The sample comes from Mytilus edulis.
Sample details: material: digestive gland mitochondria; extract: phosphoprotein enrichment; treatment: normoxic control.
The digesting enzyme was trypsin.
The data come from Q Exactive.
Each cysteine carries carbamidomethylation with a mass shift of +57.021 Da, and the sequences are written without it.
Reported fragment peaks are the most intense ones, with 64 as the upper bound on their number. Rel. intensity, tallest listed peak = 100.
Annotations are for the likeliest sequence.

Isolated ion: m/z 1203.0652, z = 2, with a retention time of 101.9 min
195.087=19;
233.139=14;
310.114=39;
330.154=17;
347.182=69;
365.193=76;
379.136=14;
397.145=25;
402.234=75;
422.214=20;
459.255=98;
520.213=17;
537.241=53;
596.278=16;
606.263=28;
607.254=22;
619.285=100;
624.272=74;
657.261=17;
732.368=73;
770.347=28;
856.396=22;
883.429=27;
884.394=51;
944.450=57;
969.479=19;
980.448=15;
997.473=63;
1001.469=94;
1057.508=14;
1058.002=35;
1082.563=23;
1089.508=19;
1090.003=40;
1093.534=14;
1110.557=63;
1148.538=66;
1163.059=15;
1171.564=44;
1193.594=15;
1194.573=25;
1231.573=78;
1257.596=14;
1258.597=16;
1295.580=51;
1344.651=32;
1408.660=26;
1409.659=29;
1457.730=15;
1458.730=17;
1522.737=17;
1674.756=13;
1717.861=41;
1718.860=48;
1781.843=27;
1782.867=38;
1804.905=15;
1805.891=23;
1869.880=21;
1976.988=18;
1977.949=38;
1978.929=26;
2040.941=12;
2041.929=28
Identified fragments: y4+ = 402.234, y5+ +G = 459.255, y6+ +C = 619.285, y7+ +I = 732.368, y9+ +PD = 944.450, y10+ +G = 1001.469, y11+ +F = 1148.538, y12+ +M(ox) = 1295.580, y13+ +I = 1408.660, y16+ +PYL = 1781.843, y19+ +GDS = 2040.941, y20++ +H = 1089.508, b3+ +NLH = 365.193, b4+ +G = 422.214, b5+ +D = 537.241, b6+ +S = 624.272, b8+ +PY = 884.394, b9+ +L = 997.473, b10+ +I = 1110.557, b11+ +M(ox) = 1257.596, y12-CH4SO+ = 1231.573, y13-CH4SO+ = 1344.651, y16-CH4SO+ = 1717.861, y20-CH4SO++ = 1057.508, b3-H2O+ = 347.182, b5-NH3+ = 520.213, b6-H2O+ = 606.263, b9-NH3+ = 980.448, b10-NH3+ = 1093.534, b11-CH4SO+ = 1193.594, a6+ = 596.278, a8+ = 856.396, a9+ = 969.479, a10+ = 1082.563, internal HG = 195.087, internal HGD = 310.114, internal HGDS = 397.145, y20++ M+1 = 1090.003, b11+ M+1 = 1258.597, y13+ M+1 = 1409.659, y16-CH4SO+ M+1 = 1718.860, y19+ M+1 = 2041.929
Peptide: NLHGDSPYLIM(ox)FGPDICGPGTK
Assignment confidence: 99%
PTMs: oxidation on M11; Molecular formula: C106H161N27O33S2; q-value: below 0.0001; Precursor neutral mass: 2404.116 Da; Residues whose order the peaks leave open: N1-L2, P7-Y8, P14-D15, P19-K22